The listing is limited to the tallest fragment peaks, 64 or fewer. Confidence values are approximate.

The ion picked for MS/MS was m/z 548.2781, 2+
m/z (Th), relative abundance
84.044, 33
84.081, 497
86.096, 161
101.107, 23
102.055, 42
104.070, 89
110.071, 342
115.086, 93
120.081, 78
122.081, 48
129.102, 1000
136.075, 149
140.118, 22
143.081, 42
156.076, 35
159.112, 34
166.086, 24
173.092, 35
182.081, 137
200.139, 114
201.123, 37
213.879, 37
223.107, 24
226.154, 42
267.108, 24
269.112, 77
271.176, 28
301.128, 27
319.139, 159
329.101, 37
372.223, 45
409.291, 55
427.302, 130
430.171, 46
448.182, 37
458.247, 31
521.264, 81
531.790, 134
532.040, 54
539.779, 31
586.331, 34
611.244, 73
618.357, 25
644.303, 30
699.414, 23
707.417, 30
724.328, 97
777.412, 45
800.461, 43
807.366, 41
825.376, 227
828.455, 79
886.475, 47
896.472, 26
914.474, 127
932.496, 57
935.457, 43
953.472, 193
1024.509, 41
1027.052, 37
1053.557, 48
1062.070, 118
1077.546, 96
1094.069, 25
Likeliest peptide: AAKTLYEHY
Estimated confidence: 99%
PTMs: none | Formula: C51H74N12O15 | Calculated monoisotopic mass: 1094.5397 Da | Error: +1.8 ppm | Bond coverage: 8 of 8 | Protein: Dual specificity protein kinase TTK (TTK, P33981) | Observed mass: 1094.542 Da
Fragment assignments: 84.04 imm E-H2O; 84.08 imm K-NH3; 86.10 imm L/I; 101.11 imm K; 102.06 imm E; 110.07 imm H; 115.09 a2; 136.08 imm Y; 143.08 b2; 182.08 y1; 271.18 b3; 301.13 y2-H2O; 319.14 y2; 372.22 b4; 430.17 y3-H2O; 448.18 y3; 611.24 y4; 724.33 y5; 777.41 b7; 807.37 y6-H2O; 825.38 y6; 886.48 a8; 914.47 b8; 935.46 y7-H2O; 953.47 y7; 1024.51 y8

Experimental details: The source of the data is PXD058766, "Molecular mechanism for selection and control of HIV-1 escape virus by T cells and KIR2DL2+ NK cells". Species listed for the study: Homo sapiens and Human immunodeficiency virus 1. Experimental condition: strain: CD4.221-C*12:02; material: B lymphoblastoid cells; treatment: HIV-1 NL4-3 infection; genotype: virus wild type; time: 3 days post infection; extract: HLA class I peptides (W6/32 immunoprecipitation); fraction: odd fraction pool. No protease step here; the peptides were measured undigested. Recorded on Q Exactive HF.